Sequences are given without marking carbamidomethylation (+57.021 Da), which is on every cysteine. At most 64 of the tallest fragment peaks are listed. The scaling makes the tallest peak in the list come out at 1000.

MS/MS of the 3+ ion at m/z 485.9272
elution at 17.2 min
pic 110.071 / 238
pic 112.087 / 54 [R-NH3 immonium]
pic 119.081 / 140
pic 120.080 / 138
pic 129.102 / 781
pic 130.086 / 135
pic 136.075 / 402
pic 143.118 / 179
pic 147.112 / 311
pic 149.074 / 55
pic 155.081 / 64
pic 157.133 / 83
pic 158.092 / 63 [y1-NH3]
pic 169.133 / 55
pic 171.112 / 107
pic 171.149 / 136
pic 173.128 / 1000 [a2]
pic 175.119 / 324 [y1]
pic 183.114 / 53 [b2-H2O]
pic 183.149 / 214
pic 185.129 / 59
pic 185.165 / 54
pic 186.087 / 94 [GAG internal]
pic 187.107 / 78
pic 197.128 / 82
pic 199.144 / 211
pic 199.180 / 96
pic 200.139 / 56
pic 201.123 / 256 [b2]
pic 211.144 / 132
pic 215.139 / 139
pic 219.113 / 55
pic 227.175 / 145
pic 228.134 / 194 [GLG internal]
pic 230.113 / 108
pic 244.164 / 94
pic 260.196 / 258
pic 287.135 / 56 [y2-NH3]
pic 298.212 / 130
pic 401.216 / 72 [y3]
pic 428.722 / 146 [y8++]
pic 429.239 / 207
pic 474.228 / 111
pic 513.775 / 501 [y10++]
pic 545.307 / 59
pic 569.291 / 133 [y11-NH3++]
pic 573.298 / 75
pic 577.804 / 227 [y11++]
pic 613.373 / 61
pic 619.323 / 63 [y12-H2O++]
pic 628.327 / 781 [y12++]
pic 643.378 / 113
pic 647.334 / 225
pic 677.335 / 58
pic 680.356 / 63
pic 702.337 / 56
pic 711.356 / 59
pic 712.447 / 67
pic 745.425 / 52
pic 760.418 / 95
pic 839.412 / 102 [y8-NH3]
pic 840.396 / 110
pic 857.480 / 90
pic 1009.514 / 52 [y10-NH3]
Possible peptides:
* SITQGLGAGNRPER [90%]
Mods: none | Elemental formula: C59H102N22O21 | Error: +0.5 ppm | Precursor neutral mass: 1454.760 Da | Order taken from the database: S1-I2, G5-L6, G7-R11, P12-E13

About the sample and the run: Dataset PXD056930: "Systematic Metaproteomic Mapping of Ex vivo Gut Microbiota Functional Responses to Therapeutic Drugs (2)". The proteins were cleaved with trypsin. Fragmentation was carried out by HCD, with Orbitrap Exploris 480 as the instrument.